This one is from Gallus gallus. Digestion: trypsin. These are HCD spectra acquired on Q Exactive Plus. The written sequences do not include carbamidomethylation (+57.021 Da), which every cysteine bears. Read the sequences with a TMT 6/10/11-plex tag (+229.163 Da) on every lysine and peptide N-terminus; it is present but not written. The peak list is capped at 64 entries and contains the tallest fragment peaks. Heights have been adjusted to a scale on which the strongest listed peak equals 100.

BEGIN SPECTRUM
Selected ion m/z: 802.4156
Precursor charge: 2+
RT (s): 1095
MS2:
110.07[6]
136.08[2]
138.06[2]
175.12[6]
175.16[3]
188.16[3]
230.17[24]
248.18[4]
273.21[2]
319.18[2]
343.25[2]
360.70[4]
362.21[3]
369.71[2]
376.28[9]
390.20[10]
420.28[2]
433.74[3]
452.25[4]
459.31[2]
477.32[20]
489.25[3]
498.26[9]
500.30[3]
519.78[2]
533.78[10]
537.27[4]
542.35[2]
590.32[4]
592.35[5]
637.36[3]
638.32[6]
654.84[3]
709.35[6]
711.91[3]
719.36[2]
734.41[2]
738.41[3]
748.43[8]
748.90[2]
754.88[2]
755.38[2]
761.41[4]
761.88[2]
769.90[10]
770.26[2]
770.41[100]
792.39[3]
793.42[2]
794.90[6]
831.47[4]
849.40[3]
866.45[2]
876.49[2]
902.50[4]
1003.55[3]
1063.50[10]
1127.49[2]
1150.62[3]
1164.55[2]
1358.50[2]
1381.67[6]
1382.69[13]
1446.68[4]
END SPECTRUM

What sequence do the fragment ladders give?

Precursor m/z 802.4156, charge 2+, neutral mass 1602.817 Da.

Here is the y series, read from the C-terminus and starting from water plus a proton (19.018):
y1 376.28: +357.26 = K(+229.16)
y2 477.32: +101.04 = T
y3 592.35: +115.03 = D
y5 748.43: +156.08 = a gap, perhaps G + V
Taking the last y ion from MH+ leaves 855.39 = an unresolved gap

b series, read from the N-terminus, beginning at a proton (1.007):
b1 390.20: +389.19 = C(+57.02) with the terminal +229.16
b2 537.27: +147.07 = F
b3 638.32: +101.05 = T
b4 709.35: +71.03 = A
b? 1127.49: +418.14 = an unresolved gap
Subtracting water and the last b ion from MH+: 458.32 = a gap, perhaps K(+229.16) + T

Across the two ladders, b 709.35 to the complement of y 748.43: 147.05 = M(+15.99)

What the steps support is CFTAM(ox)<gap 156.08>DTK; they leave the rest open.

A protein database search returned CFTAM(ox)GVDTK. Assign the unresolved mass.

156.08: GV, 156.090 by calculation
The whole peptide comes to 1602.815 Da, against 1602.817 measured.

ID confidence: near certain, 99%
Interpreted peaks:
- y1, 376.28
- y2, 477.32
- y3, 592.35
- y5, 748.43
- b1, 390.20
- b2, 537.27
- b3, 638.32
- b4, 709.35
- b8, 1127.49
- y2-H2O, 459.31
- y6-CH4SO, 831.47
- b5-CH4SO, 792.39
- b8-CH4SO, 1063.50
- b9-CH4SO, 1164.55
- a1, 362.21
- precursor-CH4SO^2, 770.41
- precursor-H2O^2, 793.42
- cleaved tag, 230.17